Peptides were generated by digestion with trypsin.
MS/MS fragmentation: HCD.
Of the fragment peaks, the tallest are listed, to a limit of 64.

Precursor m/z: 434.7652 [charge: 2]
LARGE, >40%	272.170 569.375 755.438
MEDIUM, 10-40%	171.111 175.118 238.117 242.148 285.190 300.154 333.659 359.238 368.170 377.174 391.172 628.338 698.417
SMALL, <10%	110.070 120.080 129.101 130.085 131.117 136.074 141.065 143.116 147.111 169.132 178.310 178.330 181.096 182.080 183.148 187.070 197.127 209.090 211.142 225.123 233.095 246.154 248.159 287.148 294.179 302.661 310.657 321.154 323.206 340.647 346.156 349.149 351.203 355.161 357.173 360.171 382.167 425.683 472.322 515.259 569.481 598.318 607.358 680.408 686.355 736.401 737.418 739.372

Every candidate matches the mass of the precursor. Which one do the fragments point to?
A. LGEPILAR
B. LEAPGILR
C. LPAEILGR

A, i.e. LGEPILAR. Matched b and y ions stand at 10 for A, 2 for B and 4 for C.

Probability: 99%
Ion assignments:
143.116 a2
171.111 b2
175.118 y1
183.148 PI-CO internal
187.070 GE internal
211.142 PI internal
246.154 y2
285.190 y5²⁺
300.154 b3
359.238 y3
472.322 y4
569.375 y5
680.408 y6-H2O
698.417 y6
755.438 y7